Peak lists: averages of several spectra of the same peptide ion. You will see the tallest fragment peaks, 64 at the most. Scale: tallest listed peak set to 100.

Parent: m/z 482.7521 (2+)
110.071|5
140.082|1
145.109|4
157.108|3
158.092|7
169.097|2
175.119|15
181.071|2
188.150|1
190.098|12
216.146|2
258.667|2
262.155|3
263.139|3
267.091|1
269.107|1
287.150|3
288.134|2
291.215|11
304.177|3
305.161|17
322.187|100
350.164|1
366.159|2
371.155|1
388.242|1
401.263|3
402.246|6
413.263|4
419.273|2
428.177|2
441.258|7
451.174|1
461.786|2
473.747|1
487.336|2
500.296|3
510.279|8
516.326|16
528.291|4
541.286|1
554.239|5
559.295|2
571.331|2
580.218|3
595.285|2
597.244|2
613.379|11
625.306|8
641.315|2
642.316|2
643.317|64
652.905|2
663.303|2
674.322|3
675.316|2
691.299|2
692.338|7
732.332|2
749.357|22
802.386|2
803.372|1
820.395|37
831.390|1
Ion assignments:
ion	m/z
y1 +R	175.119
y2 +F	322.187
y5 +ASD	595.285
y6 +P	692.338
y7 +G	749.357
b1 +[iTRAQ4plex]-A	216.146
b4 +GPA	441.258
b5 +S	528.291
b6 +D	643.317
y1-H2O	157.108
y1-NH3	158.092
y2-H2O	304.177
y2-NH3	305.161
y6-H2O	674.322
y6-NH3	675.316
y7-NH3	732.332
b5-H2O	510.279
b6-H2O	625.306
a1	188.150
a4	413.263
a5	500.296
precursor-H2O²⁺	473.747
internal PA	169.097
internal PASD	371.155
intact tag	145.109
Top candidate: [iTRAQ4plex]-AGPASDFR [confident, 99%]
Modifications: an iTRAQ 4-plex tag on the N-terminus; Chemical formula: C39[13C]3H65N12[15N]O13; Monoisotopic mass: 963.4896 Da; Intensity explained: 64%; Cleavages seen: 7 of 7; Order not shown by the fragments: none

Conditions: The sample material stems from Plasmodium falciparum. MS/MS fragmentation: HCD.